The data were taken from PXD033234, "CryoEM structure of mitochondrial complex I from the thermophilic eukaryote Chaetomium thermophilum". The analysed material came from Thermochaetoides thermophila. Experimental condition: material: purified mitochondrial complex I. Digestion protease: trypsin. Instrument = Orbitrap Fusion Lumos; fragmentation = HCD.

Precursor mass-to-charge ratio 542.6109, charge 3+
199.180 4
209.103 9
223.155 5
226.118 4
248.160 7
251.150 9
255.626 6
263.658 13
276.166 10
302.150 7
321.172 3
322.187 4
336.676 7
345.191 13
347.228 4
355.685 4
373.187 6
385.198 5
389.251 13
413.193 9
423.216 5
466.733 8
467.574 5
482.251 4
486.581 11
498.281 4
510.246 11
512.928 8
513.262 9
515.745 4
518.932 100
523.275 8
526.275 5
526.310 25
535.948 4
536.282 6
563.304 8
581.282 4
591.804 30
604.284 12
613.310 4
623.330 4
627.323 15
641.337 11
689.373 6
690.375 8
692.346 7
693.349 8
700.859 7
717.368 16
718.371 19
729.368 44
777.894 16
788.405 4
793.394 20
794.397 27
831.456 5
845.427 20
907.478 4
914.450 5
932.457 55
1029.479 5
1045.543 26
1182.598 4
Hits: {"APGFAHLSGFDHITR": "99%"}
PTMs: none; Molecular formula: C74H108N22O20; Explained intensity: 70%; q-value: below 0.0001; Protein match: NADH-ubiquinone oxidoreductase 49 kDa subunit-like protein (CTHT_0057080, G0SCG0); Order not shown by the fragments: T14-R15
Annotated peaks: int. AH at 209.103, int. HL-CO at 223.155, b3 at 226.118, int. HL at 251.150, y4^2+ at 263.658, y2 at 276.166, int. PGF at 302.150, y5^2+ at 321.172, int. AHL at 322.187, a4 at 345.191, b4 at 373.187, y3 at 389.251, int. GFAH at 413.193, y7^2+ at 423.216, y8^2+ at 466.733, y12^3+ at 467.574, y13^3+ at 486.581, int. PGFAH at 510.246, y14^3+ at 518.932, y9^2+ at 523.275, y4 at 526.310, b6 at 581.282, y10^2+ at 591.804, y5-H2O at 623.330, y11^2+ at 627.323, y5 at 641.337, y12-NH3^2+ at 692.346, y12^2+ at 700.859, y13^2+ at 729.368, y14^2+ at 777.894, y6 at 788.405, y7 at 845.427, y8-H2O at 914.450, y8 at 932.457, y9 at 1045.543, y10 at 1182.598
Apparently also in the isolation window: GDRFQLLTESEVTK, 3+, precursor 541.62. Ions: y2 at 248.160, y3 at 347.228, y5 at 563.304, b5 at 604.284, b6 at 717.368, y7 at 793.394